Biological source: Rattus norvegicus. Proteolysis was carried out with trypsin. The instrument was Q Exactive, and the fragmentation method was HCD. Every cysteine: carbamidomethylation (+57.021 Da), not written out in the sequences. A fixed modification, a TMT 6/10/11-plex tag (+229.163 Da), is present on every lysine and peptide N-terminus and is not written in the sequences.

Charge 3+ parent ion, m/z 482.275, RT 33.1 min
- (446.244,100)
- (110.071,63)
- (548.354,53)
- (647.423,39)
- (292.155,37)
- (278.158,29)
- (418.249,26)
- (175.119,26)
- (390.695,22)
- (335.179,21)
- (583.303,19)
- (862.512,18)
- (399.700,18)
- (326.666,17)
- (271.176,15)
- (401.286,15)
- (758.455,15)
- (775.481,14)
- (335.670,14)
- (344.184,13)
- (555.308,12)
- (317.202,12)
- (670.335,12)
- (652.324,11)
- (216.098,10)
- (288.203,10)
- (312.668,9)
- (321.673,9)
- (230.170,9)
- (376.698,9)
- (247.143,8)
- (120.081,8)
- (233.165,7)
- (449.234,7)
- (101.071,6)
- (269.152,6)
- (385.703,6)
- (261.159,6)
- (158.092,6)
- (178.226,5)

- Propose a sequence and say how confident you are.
  SEHSQVFIIR (near certain)

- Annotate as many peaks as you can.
  101.071 Imm-Q | 110.071 Imm-H | 120.081 Imm-F | 158.092 y1-NH3 | 175.119 y1 | 216.098 internal SQ | 230.170 cleaved tag | 233.165 internal FI-CO | 247.143 internal VF | 261.159 internal FI | 271.176 y2-NH3 | 288.203 y2 | 292.155 b3^2 | 317.202 b1 | 326.666 b4-H2O^2 | 335.670 b4^2 | 390.695 b5-H2O^2 | 399.700 b5^2 | 401.286 y3 | 418.249 a2 | 446.244 b2 | 449.234 b6^2 | 548.354 y4 | 555.308 a3 | 583.303 b3 | 647.423 y5 | 652.324 b4-H2O | 670.335 b4 | 758.455 y6-NH3 | 775.481 y6 | 862.512 y7

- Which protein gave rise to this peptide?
  Fibrous sheath-interacting protein 1 (Fsip1, Q66H16), residues 249 to 258.

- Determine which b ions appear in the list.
  b1, b2, b3, b4, b5 and b6.